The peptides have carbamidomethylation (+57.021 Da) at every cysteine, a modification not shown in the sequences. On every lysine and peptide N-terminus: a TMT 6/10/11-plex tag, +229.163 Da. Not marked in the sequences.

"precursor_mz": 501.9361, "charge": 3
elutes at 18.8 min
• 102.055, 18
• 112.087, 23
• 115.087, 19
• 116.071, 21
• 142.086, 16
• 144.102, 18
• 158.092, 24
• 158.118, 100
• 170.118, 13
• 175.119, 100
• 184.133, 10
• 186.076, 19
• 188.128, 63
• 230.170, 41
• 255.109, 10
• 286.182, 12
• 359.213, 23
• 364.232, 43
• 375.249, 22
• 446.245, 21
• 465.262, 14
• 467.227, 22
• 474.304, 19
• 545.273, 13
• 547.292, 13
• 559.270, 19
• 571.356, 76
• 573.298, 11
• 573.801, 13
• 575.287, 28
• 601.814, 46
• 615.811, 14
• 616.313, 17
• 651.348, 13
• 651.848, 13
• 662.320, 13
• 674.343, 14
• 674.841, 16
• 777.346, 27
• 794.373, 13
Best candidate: ESESDRPSLVR - high, 99%
Intensity explained: 57% | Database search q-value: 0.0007 | From protein: Eukaryotic translation initiation factor 4E transporter (Eif4enif1, Q9EST3) | Position in protein: 85-95 | Observed mass: 1502.786 Da | Residues the ladder does not order: none
Peak annotations: 175.119 y1, 474.304 y4, 571.356 y5, 286.182 y5++, 364.232 y6++, 465.262 y8++, 573.298 y10++, 359.213 b1, 446.245 b2, 575.287 b3, 662.320 b4, 777.346 b5, 467.227 b6++, 559.270 b8++, 615.811 b9++, 158.092 y1-NH3, 547.292 a3, 102.055 imm E, 112.087 imm R-NH3, 230.170 tag ion, 573.801 y10++ iso1, 616.313 b9++ iso1

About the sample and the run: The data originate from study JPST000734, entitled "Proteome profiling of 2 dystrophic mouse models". Sample from Mus musculus. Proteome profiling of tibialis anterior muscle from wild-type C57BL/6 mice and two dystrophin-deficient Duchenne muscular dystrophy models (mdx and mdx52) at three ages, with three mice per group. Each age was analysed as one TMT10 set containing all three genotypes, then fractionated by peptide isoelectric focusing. Conditions of this sample: strain: C57BL/6 background; material: tibialis anterior muscle; health: mixed: healthy and Duchenne muscular dystrophy models; multiplexed genotypes: wild type, mdx, mdx52 (3 mice each); fraction: IEF fraction 56. Proteins were proteolysed with trypsin. Instrument used: Q Exactive. Fragmentation used: HCD.